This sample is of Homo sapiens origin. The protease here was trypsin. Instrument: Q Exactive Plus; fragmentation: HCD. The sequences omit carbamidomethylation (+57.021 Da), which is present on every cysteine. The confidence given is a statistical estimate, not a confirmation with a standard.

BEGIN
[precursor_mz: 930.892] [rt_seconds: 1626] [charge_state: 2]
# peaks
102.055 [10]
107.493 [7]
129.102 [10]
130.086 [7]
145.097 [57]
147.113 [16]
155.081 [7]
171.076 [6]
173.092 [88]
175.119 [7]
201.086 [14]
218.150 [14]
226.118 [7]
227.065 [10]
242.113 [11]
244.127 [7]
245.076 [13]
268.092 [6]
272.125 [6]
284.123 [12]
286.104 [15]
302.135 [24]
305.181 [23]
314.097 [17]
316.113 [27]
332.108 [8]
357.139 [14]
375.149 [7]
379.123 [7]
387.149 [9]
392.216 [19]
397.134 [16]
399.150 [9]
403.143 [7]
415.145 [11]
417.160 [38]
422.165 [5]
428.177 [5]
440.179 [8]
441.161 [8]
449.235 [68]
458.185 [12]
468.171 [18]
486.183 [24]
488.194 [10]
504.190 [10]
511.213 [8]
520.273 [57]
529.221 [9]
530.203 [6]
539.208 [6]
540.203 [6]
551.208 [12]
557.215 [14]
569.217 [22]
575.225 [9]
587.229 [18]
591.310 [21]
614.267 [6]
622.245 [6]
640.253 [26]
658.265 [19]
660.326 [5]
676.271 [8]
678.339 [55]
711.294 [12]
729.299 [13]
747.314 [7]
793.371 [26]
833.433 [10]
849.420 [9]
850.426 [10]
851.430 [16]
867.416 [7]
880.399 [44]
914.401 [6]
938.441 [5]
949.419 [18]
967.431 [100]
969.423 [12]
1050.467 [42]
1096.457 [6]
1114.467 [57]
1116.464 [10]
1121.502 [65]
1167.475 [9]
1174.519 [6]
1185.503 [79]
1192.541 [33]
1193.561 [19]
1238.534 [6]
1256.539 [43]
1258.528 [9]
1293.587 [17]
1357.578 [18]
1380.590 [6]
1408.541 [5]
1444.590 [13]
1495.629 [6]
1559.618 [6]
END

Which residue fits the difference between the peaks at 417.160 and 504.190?
A gap of 87.030 fits serine (S), residue mass 87.032.

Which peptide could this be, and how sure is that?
{"TAEDSTAAM[Oxidation]SSDSAAGSSAK": "99%"}

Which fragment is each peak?
967.43	y11
173.09	b2
1185.50	y13
449.24	y5
1121.50	y13-CH4SO
1114.47	y12
145.10	a2
520.27	y6
678.34	y8
880.40	y10
1256.54	y14
1050.47	y12-CH4SO
417.16	b4
1192.54	y14-CH4SO
316.11	int. AED
793.37	y9
302.14	b3
486.18	b5-H2O
305.18	y3
591.31	y7
392.22	y4
658.27	b7-H2O
1357.58	y15
587.23	b6-H2O
949.42	y11-H2O
1293.59	y15-CH4SO
314.10	int. EDS-H2O
147.11	y1
218.15	y2
201.09	int. AE
245.08	int. ED
729.30	b8-H2O
284.12	b3-H2O
129.10	y1-H2O
504.19	b5
227.07	int. ED-H2O
102.06	immonium E
399.15	b4-H2O
676.27	b7
332.11	int. EDS
155.08	b2-H2O
226.12	int. TAA-H2O
130.09	y1-NH3
244.13	int. TAA
403.14	int. AEDS
375.15	int. DSTA
747.31	b8
1238.53	y14-H2O
1096.46	y12-H2O
660.33	y8-H2O

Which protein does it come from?
RNA-binding protein 47 (RBM47, A0AV96), residues 2 to 21.

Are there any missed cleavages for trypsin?
None were missed.

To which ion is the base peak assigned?
The ion y11 accounts for m/z 967.431: the last 11 residues (SSDSAAGSSAK), charge 1+.